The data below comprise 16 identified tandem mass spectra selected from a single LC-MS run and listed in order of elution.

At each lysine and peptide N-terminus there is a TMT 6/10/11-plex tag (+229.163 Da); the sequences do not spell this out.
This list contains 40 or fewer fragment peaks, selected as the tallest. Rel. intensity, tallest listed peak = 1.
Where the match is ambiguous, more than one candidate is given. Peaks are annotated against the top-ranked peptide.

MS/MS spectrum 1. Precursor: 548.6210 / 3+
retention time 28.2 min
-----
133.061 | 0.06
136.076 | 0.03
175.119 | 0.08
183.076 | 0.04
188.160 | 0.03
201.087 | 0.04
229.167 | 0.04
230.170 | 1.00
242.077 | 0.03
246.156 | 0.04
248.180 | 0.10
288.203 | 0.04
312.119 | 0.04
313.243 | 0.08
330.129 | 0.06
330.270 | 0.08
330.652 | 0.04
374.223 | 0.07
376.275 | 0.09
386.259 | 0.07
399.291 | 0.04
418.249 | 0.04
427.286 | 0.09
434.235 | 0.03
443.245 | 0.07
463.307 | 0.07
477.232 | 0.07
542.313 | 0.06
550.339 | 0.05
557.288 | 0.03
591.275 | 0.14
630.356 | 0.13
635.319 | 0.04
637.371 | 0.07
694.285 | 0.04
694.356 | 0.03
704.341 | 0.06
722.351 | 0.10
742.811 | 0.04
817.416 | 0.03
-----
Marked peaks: 376.275 [y1] | 463.307 [y2] | 550.339 [y3] | 637.371 [y4] | 635.319 [b5] | 722.351 [b6] | 704.341 [b6-H2O] | 694.356 [a6] | 230.170 [cleaved tag]
Assignment: SSSSGSVGESSSK
Reliability: 90%
Matched intensity: 46%
Organism: Homo sapiens

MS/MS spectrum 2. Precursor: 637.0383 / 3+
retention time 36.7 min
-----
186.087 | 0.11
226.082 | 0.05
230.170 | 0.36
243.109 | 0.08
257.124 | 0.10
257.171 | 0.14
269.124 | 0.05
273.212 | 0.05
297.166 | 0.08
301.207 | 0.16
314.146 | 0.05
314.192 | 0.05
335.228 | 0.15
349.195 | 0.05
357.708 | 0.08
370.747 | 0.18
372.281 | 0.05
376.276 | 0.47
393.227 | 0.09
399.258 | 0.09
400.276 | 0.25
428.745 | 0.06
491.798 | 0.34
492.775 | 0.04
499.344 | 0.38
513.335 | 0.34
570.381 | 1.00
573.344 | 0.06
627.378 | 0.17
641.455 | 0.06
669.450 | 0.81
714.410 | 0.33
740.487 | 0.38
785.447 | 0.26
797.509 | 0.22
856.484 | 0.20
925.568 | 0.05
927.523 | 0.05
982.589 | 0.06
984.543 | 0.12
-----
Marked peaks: 376.276 [y1] | 513.335 [y2] | 257.171 [y2^2+] | 627.378 [y3] | 314.192 [y3^2+] | 714.410 [y4] | 357.708 [y4^2+] | 785.447 [y5] | 393.227 [y5^2+] | 856.484 [y6] | 428.745 [y6^2+] | 927.523 [y7] | 984.543 [y8] | 492.775 [y8^2+] | 301.207 [b1] | 400.276 [b2] | 499.344 [b3] | 570.381 [b4] | 669.450 [b5] | 740.487 [b6] | 797.509 [b7] | 925.568 [b8] | 982.589 [b9] | 349.195 [y4-NH3^2+] | 273.212 [a1] | 372.281 [a2] | 641.455 [a5] | 186.087 [int(GQ)] | 243.109 [int(GQG)] | 257.124 [int(AGQ)] | 314.146 [int(AGQG)] | 230.170 [cleaved tag]
Assignment: AVVAVAGQGAAASNHK
Reliability: 99%
Matched intensity: 87%
Organism: Drosophila melanogaster

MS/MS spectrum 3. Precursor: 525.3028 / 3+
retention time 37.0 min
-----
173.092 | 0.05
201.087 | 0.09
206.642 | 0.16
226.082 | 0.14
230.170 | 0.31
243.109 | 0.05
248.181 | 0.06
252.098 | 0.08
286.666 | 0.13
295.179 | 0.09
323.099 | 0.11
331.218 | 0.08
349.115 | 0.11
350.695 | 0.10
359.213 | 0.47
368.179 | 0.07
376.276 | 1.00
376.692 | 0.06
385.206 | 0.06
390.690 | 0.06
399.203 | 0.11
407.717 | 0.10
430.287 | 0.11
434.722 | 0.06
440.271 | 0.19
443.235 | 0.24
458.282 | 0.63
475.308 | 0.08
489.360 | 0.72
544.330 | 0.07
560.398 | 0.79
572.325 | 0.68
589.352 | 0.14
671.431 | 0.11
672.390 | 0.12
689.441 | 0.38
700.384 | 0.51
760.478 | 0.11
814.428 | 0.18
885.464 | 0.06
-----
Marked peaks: 376.276 [y1] | 489.360 [y2] | 560.398 [y3] | 689.441 [y4] | 760.478 [y5] | 359.213 [b1] | 458.282 [b2] | 572.325 [b3] | 700.384 [b4] | 814.428 [b5] | 885.464 [b6] | 671.431 [y4-H2O] | 440.271 [b2-H2O] | 331.218 [a1] | 430.287 [a2] | 544.330 [a3] | 672.390 [a4] | 173.092 [int(AE-CO)] | 201.087 [int(AE)] | 243.109 [int(NQ)] | 385.206 [int(AEAL)] | 230.170 [cleaved tag]
Assignment: EVNQNAEALK
Reliability: 99%
Matched intensity: 78%

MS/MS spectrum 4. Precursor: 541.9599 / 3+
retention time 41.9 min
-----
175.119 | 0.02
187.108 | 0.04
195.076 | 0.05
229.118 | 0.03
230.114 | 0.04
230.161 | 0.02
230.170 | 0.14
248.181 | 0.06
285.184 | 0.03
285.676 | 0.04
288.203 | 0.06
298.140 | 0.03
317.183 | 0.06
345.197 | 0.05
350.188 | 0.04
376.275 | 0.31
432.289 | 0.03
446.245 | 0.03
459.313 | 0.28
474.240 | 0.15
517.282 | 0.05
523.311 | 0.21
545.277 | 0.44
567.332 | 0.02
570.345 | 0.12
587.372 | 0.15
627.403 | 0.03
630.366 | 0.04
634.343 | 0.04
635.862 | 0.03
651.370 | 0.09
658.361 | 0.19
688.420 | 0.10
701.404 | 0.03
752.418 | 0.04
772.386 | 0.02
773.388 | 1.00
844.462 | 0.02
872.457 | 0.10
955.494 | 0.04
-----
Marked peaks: 376.275 [y1] | 523.311 [y2] | 651.370 [y3] | 752.418 [y4] | 345.197 [b1] | 474.240 [b2] | 545.277 [b3] | 658.361 [b4] | 773.388 [b5] | 872.457 [b6] | 459.313 [y2-CH4SO] | 587.372 [y3-CH4SO] | 634.343 [y3-NH3] | 688.420 [y4-CH4SO] | 955.494 [b7-H2O] | 446.245 [a2] | 517.282 [a3] | 630.366 [a4] | 844.462 [a6] | 229.118 [int(ID)] | 230.114 [int(TQ)] | 230.170 [cleaved tag]
Assignment: DEAIDVTQM[+15.9949]K
Reliability: 99%
Matched intensity: 83%
Organism: Drosophila melanogaster

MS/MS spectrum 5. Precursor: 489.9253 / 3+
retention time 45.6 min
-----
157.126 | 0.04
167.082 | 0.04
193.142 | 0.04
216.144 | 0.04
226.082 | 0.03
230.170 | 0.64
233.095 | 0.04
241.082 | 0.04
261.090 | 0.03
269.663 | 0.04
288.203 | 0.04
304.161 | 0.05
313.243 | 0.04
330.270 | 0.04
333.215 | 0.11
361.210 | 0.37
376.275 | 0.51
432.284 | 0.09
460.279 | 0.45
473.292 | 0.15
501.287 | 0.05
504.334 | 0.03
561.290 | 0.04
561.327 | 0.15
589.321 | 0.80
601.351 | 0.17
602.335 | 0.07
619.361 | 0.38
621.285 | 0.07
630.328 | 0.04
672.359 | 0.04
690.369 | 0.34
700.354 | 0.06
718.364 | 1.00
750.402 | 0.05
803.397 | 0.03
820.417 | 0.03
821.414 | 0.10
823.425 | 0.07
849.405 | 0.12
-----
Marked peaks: 376.275 [y1] | 619.361 [y3] | 750.402 [y4] | 361.210 [b1] | 460.279 [b2] | 589.321 [b3] | 718.364 [b4] | 849.405 [b5] | 473.292 [y2-NH3] | 601.351 [y3-H2O] | 602.335 [y3-NH3] | 700.354 [b4-H2O] | 333.215 [a1] | 432.284 [a2] | 561.327 [a3] | 690.369 [a4] | 821.414 [a5] | 233.095 [int(EM-CO)] | 261.090 [int(EM)] | 230.170 [cleaved tag]
Assignment: MVEEMENK
Reliability: 99%
Matched intensity: 87%
Organism: Drosophila melanogaster

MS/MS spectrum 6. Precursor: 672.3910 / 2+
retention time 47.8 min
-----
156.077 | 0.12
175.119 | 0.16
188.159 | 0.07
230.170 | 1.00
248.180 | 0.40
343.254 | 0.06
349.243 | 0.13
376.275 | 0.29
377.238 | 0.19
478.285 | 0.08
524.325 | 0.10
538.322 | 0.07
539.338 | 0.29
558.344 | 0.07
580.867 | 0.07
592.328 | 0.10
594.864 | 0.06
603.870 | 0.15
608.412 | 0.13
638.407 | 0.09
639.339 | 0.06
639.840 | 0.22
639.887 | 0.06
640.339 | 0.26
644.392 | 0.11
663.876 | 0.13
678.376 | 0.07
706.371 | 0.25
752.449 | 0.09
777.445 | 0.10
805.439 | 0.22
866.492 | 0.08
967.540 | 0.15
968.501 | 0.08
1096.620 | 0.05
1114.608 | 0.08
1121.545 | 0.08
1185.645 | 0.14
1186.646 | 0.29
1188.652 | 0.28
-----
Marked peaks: 376.275 [y1] | 539.338 [y2] | 638.407 [y3] | 752.449 [y4] | 866.492 [y5] | 967.540 [y6] | 377.238 [b1] | 478.285 [b2] | 592.328 [b3] | 706.371 [b4] | 805.439 [b5] | 968.501 [b6] | 349.243 [a1] | 678.376 [a4] | 777.445 [a5] | 663.876 [precursor-NH3^2+] | 230.170 [cleaved tag]
Assignment: FTNNVYK
Reliability: 99%
Matched intensity: 52%

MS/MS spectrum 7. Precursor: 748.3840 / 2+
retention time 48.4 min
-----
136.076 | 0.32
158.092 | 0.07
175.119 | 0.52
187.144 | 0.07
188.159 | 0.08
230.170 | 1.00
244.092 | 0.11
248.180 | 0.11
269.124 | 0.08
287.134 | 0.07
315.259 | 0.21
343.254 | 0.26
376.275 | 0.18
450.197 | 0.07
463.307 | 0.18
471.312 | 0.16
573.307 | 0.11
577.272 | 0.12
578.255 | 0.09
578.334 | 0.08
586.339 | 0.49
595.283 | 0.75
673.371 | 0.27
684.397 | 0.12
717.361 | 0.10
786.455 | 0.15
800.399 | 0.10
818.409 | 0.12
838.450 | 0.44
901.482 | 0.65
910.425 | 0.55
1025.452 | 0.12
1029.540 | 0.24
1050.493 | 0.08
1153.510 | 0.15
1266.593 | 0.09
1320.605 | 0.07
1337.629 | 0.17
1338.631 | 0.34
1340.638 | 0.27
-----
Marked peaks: 175.119 [y1] | 595.283 [y4] | 910.425 [y7] | 1025.452 [y8] | 1153.510 [y9] | 343.254 [b1] | 471.312 [b2] | 586.339 [b3] | 673.371 [b4] | 786.455 [b5] | 901.482 [b6] | 1029.540 [b7] | 158.092 [y1-NH3] | 287.134 [y2-NH3] | 450.197 [y3-NH3] | 577.272 [y4-H2O] | 578.255 [y4-NH3] | 315.259 [a1] | 244.092 [int(QD)] | 136.076 [immonium Y] | 230.170 [cleaved tag]
Assignment: LQDSLDQYER
Reliability: 99%
Matched intensity: 70%
Organism: Drosophila melanogaster

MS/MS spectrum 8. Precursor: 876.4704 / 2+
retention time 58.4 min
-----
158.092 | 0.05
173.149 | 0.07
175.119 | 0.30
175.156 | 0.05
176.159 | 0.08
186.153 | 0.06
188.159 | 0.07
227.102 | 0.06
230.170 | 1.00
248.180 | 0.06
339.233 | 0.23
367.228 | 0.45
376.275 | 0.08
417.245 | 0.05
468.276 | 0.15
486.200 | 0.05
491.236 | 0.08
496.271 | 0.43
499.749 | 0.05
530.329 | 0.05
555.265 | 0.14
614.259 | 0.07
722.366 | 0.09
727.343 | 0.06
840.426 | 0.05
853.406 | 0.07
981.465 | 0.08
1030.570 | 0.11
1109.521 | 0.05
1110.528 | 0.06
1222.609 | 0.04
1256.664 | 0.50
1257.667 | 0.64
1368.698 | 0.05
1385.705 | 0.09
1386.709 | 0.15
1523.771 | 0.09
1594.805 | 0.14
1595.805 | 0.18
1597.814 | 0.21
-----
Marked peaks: 175.119 [y1] | 417.245 [y3] | 530.329 [y4] | 1030.570 [y8] | 1256.664 [y10] | 1385.705 [y11] | 367.228 [b1] | 496.271 [b2] | 722.366 [b4] | 853.406 [b5] | 981.465 [b6] | 491.236 [b6^2+] | 1109.521 [b7] | 555.265 [b7^2+] | 1222.609 [b8] | 158.092 [y1-NH3] | 339.233 [a1] | 468.276 [a2] | 227.102 [int(EP)] | 486.200 [int(PEMQ)] | 614.259 [int(PEMQQ)] | 727.343 [int(PEMQQL)] | 230.170 [cleaved tag] | 1110.528 [b7 isotope] | 1257.667 [y10 isotope] | 1386.709 [y11 isotope]
Assignment: HEPEMQQLLLER
Reliability: 99%
Matched intensity: 80%

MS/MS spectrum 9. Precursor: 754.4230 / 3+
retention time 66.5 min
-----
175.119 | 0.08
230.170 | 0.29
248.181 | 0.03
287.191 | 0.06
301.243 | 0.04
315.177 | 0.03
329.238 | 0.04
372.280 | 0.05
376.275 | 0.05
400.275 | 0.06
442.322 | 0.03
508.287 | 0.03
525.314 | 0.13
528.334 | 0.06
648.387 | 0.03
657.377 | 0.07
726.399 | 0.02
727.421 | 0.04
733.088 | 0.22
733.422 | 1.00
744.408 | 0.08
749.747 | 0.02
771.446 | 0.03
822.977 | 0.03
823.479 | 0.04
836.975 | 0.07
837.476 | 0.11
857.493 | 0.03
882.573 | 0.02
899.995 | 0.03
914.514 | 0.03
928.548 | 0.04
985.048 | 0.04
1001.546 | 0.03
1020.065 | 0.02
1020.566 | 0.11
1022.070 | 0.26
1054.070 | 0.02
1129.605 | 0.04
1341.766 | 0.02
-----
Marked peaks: 175.119 [y1] | 287.191 [b1] | 400.275 [b2] | 528.334 [b3] | 657.377 [b4] | 744.408 [b5] | 857.493 [b6] | 914.514 [b7] | 1001.546 [b8] | 1129.605 [b9] | 836.975 [b11^2+] | 315.177 [y3-CH4SO] | 525.314 [y5-CH4SO] | 882.573 [y6-CH4SO] | 726.399 [b5-H2O] | 372.280 [a2] | 733.088 [precursor-CH4SO^3+] | 230.170 [cleaved tag] | 837.476 [b11^2+ isotope]
Assignment: GIQESLGSQWKPIGM[+15.9949]R
Reliability: 99%
Matched intensity: 43%
Organism: Drosophila melanogaster

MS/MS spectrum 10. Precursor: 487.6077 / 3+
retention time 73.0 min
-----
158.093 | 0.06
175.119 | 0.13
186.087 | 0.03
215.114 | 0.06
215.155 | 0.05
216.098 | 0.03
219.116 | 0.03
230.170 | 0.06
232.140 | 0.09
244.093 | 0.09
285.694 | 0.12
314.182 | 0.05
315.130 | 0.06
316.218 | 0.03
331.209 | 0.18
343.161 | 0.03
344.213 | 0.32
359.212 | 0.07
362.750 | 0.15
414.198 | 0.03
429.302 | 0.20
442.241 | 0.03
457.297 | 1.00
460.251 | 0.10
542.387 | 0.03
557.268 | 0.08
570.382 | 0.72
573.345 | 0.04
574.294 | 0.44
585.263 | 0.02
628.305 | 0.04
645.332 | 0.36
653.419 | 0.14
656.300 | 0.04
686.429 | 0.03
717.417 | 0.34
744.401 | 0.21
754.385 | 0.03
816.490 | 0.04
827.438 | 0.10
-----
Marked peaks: 175.119 [y1] | 232.140 [y2] | 331.209 [y3] | 460.251 [y4] | 574.294 [y5] | 645.332 [y6] | 744.401 [y7] | 344.213 [b1] | 457.297 [b2] | 570.382 [b3] | 717.417 [b4] | 816.490 [b5] | 158.093 [y1-NH3] | 215.114 [y2-NH3] | 314.182 [y3-NH3] | 442.241 [y4-H2O] | 557.268 [y5-NH3] | 628.305 [y6-NH3] | 827.438 [y8-CH4SO] | 653.419 [b4-CH4SO] | 316.218 [a1] | 429.302 [a2] | 542.387 [a3] | 186.087 [int(AN)] | 216.098 [int(NE-CO)] | 244.093 [int(NE)] | 315.130 [int(ANE)] | 343.161 [int(NEV)] | 414.198 [int(VANE)] | 230.170 [cleaved tag]
Assignment: NILM[+15.9949]VANEVGR
Reliability: 99%
Matched intensity: 90%
Organism: Drosophila melanogaster

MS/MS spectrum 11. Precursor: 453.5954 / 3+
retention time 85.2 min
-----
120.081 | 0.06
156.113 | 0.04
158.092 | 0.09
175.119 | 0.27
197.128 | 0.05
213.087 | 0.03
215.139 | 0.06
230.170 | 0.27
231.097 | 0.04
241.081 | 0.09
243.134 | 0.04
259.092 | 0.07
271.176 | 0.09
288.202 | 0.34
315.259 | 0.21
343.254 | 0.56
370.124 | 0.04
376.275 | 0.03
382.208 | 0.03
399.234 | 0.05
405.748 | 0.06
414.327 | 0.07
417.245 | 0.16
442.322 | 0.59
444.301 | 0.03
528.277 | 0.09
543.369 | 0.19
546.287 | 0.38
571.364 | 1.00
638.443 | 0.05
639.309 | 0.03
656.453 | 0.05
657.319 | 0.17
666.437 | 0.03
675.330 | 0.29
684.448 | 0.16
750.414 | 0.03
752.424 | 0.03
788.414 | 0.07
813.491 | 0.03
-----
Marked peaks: 175.119 [y1] | 288.202 [y2] | 417.245 [y3] | 546.287 [y4] | 675.330 [y5] | 788.414 [y6] | 343.254 [b1] | 442.322 [b2] | 571.364 [b3] | 684.448 [b4] | 813.491 [b5] | 158.092 [y1-NH3] | 271.176 [y2-NH3] | 399.234 [y3-H2O] | 528.277 [y4-H2O] | 657.319 [y5-H2O] | 666.437 [b4-H2O] | 315.259 [a1] | 414.327 [a2] | 543.369 [a3] | 656.453 [a4] | 215.139 [int(EL-CO)] | 231.097 [int(EE-CO)] | 241.081 [int(EE-H2O)] | 243.134 [int(EL)] | 259.092 [int(EE)] | 230.170 [cleaved tag]
Assignment: IVELEEELR
Reliability: 99%
Matched intensity: 92%

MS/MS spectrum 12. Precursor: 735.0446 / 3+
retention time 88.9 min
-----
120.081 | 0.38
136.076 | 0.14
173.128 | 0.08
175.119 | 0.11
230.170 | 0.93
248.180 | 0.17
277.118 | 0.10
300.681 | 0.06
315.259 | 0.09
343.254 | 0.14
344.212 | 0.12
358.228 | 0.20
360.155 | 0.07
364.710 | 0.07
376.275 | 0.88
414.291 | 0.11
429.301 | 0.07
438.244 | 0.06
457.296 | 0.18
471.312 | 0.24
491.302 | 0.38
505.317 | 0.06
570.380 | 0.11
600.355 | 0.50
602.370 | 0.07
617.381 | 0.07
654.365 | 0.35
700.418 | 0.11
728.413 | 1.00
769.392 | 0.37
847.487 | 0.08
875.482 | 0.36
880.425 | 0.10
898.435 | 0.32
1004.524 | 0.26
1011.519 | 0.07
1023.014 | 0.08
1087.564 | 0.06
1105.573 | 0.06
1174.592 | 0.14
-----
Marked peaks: 376.275 [y1] | 491.302 [y2] | 654.365 [y3] | 769.392 [y4] | 898.435 [y5] | 1011.519 [y6] | 358.228 [b1] | 471.312 [b2] | 600.355 [b3] | 728.413 [b4] | 875.482 [b5] | 1004.524 [b6] | 1105.573 [b7] | 880.425 [y5-H2O] | 1087.564 [b7-H2O] | 1174.592 [b8-H2O] | 700.418 [a4] | 847.487 [a5] | 277.118 [int(FE)] | 120.081 [immonium F] | 136.076 [immonium Y] | 230.170 [cleaved tag]
Assignment: QLEQFETSLEDYDK
Reliability: 99%
Matched intensity: 80%
Organism: Drosophila melanogaster

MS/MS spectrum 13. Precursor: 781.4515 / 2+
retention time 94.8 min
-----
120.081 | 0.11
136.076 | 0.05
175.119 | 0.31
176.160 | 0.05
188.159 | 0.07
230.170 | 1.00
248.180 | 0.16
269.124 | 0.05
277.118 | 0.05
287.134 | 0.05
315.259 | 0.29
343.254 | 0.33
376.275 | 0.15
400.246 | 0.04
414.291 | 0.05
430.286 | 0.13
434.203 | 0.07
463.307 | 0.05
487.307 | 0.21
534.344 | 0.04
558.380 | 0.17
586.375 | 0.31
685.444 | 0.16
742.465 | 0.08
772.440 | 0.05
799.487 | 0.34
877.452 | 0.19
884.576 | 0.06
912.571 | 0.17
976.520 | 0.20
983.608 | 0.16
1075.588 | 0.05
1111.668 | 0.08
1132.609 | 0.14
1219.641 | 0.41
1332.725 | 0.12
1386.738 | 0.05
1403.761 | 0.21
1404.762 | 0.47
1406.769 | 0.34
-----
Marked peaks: 175.119 [y1] | 877.452 [y8] | 976.520 [y9] | 1075.588 [y10] | 1132.609 [y11] | 1219.641 [y12] | 343.254 [b1] | 430.286 [b2] | 487.307 [b3] | 586.375 [b4] | 685.444 [b5] | 742.465 [b6] | 799.487 [b7] | 912.571 [b8] | 983.608 [b9] | 1111.668 [b10] | 287.134 [y2-NH3] | 434.203 [y3-NH3] | 315.259 [a1] | 558.380 [a4] | 884.576 [a8] | 772.440 [precursor-H2O^2+] | 277.118 [int(FE)] | 120.081 [immonium F] | 230.170 [cleaved tag]
Assignment: LSGVVGGLAQFER
Reliability: 99%
Matched intensity: 73%
Organism: Drosophila melanogaster

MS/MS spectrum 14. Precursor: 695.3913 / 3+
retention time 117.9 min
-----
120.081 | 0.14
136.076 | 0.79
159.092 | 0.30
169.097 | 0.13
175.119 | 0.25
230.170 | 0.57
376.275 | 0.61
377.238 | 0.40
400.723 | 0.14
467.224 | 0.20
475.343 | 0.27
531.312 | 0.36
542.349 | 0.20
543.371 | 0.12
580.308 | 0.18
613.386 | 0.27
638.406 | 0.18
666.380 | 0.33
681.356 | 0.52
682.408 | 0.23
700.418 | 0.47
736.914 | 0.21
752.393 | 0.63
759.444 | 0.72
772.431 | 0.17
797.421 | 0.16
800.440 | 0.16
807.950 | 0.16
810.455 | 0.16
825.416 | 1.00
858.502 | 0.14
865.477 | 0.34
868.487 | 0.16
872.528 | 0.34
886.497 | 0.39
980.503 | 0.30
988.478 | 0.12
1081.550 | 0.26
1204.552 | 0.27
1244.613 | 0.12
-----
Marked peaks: 376.275 [y1] | 475.343 [y2] | 638.406 [y3] | 810.455 [y5] | 759.444 [b5] | 872.528 [b6] | 136.076 [immonium Y] | 230.170 [cleaved tag]
Assignment: TILSDLVDSTGDYVK
Reliability: 85%
Matched intensity: 29%

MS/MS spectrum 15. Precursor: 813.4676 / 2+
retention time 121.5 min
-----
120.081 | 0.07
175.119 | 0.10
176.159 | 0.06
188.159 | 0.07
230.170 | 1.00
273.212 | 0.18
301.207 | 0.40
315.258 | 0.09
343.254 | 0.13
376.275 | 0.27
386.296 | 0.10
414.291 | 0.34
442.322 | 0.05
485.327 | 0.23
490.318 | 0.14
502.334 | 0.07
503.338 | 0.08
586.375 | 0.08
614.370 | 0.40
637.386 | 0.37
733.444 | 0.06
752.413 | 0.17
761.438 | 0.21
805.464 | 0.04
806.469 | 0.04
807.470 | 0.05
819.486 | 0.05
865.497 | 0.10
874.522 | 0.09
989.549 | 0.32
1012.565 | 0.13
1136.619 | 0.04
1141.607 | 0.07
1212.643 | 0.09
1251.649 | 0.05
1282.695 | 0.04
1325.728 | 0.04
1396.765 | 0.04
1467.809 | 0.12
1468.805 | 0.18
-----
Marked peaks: 376.275 [y1] | 490.318 [y2] | 637.386 [y3] | 752.413 [y4] | 865.497 [y5] | 1012.565 [y6] | 1141.607 [y7] | 1212.643 [y8] | 1325.728 [y9] | 301.207 [b1] | 414.291 [b2] | 485.327 [b3] | 614.370 [b4] | 761.438 [b5] | 874.522 [b6] | 989.549 [b7] | 1136.619 [b8] | 273.212 [a1] | 386.296 [a2] | 586.375 [a4] | 733.444 [a5] | 120.081 [immonium F] | 230.170 [cleaved tag]
Assignment: ALAEFLDFNK
Reliability: 99%
Matched intensity: 80%
Organism: Drosophila melanogaster

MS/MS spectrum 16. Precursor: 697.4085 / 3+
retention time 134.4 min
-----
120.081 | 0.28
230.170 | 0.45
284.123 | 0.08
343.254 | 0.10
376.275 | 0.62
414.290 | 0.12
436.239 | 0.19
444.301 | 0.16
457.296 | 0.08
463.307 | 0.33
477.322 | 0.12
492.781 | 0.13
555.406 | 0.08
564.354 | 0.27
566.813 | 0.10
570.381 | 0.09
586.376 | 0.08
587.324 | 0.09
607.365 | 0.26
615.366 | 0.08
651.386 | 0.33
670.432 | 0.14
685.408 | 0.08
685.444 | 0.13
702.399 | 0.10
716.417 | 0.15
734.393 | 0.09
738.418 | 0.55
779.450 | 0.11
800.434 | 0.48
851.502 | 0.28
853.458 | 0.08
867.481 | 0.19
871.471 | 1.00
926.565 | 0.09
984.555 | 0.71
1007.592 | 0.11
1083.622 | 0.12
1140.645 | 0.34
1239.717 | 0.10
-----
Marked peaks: 376.275 [y1] | 463.307 [y2] | 564.354 [y3] | 651.386 [y4] | 738.418 [y5] | 851.502 [y6] | 1007.592 [y8] | 343.254 [b1] | 457.296 [b2] | 570.381 [b3] | 685.408 [b4] | 800.434 [b5] | 871.471 [b6] | 984.555 [b7] | 1083.622 [b8] | 1140.645 [b9] | 1239.717 [b10] | 853.458 [b6-H2O] | 230.170 [cleaved tag]
Assignment: LNIDDALVGVLSSTSK
Reliability: 99%
Matched intensity: 69%

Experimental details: Origin (species): Drosophila melanogaster. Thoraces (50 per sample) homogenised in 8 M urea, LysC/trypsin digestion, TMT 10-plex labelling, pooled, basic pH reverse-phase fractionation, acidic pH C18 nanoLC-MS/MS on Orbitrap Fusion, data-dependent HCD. Conditions of this sample: run type: fraction series; strain: w1118; material: thorax (skeletal muscle), male; mixed conditions: age 1 week and 8 weeks; fraction: 6. The protease here was trypsin. Instrument = Orbitrap Fusion; fragmentation = HCD.